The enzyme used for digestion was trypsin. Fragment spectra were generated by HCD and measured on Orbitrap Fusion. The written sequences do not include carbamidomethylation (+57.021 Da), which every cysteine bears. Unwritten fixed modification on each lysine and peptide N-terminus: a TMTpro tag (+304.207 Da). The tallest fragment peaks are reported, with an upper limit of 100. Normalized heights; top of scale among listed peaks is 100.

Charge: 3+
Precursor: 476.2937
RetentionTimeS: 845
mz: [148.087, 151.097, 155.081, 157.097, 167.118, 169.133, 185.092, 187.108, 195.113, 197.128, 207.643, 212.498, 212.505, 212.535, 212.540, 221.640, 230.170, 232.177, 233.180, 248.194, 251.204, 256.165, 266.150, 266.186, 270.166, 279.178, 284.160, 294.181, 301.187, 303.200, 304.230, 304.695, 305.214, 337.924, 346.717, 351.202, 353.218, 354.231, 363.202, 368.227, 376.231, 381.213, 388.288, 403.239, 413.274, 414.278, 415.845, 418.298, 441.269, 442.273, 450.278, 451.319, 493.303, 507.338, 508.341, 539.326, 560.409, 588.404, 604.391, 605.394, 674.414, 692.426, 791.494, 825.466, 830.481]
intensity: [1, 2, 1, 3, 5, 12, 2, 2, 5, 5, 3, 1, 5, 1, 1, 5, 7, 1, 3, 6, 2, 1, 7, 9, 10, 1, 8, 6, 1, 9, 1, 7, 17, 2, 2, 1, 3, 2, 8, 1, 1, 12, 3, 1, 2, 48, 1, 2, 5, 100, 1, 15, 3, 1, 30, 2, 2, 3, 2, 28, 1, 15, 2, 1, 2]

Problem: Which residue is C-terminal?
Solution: Lysine, K.

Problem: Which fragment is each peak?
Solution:
- 451.319: y1 +K
- 508.341: y2 +G
- 605.394: y3 +P
- 303.200: y3^2
- 692.426: y4 +S
- 346.717: y4^2
- 791.494: y5 +V
- 493.303: y7^2 +PP
- 442.273: b1 +H
- 221.640: b1^2
- 539.326: b2 +P
- 270.166: b2^2
- 368.227: b4^2 +PV
- 674.414: y4-H2O
- 414.278: a1
- 155.081: PG internal
- 157.097: SP-CO internal
- 167.118: PP-CO internal
- 169.133: PV-CO internal
- 185.092: SP internal
- 187.108: VS internal
- 195.113: PP internal
- 197.128: PV internal
- 266.150: PVS-H2O internal
- 284.160: PVS internal
- 294.181: PPV internal
- 381.213: PPVS internal
- 305.214: cleaved tag

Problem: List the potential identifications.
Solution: HPPVSPGK
Confidence in the match: 0.99

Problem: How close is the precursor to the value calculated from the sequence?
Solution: The calculated m/z is 476.2936, so the error is +0.2 ppm.

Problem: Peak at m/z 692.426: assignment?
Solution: m/z 692.426 is y4: the last 4 residues (SPGK), charge 1+.

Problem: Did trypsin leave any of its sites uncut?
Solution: No site was missed.

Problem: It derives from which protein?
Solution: Ankyrin 2 (Ank2, F1M5N3), residues 1881 to 1888; the same sequence is also encoded elsewhere (other genes: 1).